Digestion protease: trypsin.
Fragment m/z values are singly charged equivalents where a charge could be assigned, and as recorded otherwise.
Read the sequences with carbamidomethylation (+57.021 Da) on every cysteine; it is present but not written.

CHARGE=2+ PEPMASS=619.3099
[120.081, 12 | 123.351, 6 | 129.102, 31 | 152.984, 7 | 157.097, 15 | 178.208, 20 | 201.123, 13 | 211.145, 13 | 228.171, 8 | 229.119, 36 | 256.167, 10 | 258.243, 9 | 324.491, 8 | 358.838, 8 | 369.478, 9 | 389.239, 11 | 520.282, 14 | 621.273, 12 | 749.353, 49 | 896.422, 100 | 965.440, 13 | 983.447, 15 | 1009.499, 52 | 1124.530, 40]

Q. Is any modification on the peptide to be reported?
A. Negative.

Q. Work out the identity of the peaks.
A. 896.422 [y7], 1009.499 [y8], 749.353 [y6], 1124.530 [y9], 229.119 [b2], 129.102 [y1-H2O], 520.282 [y4], 201.123 [a2], 120.081 [imm. F], 389.239 [y3]

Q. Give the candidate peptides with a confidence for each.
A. IDIFNDMLEK
Confidence in the match: 0.99